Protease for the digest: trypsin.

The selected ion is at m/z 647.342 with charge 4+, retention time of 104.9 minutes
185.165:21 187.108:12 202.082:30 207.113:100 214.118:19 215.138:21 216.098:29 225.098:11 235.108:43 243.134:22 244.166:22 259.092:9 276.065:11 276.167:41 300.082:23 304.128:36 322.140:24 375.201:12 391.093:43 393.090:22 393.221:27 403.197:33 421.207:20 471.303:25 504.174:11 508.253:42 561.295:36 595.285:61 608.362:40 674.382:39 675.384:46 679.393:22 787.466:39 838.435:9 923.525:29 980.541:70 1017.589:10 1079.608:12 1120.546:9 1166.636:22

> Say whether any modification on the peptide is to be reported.
Modifications to report: none.

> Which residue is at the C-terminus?
K, that is, lysine.

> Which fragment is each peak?
207.113 a2 | 980.541 y9 | 235.108 b2 | 608.362 y5 | 304.128 b3-H2O | 403.197 b4-H2O | 202.082 internal-NS | 923.525 y8 | 216.098 internal-SQ | 471.303 y4 | 322.140 b3 | 679.393 y6 | 243.134 internal-IE | 1166.636 y11 | 244.166 y2 | 215.138 internal-IE-CO | 421.207 b4 | 214.118 internal-VN | 1079.608 y10 | 187.108 internal-SV | 259.092 internal-EE | 1120.546 b10

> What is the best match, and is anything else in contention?
AYSVIEESQIVNSSVGPFAHARPK
Confidence: 0.99
Could also be: n/a

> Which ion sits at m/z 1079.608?
The ion observed at m/z 1079.608 is y10. It represents the last 10 residues (VGPFAHARPK), charge 1+.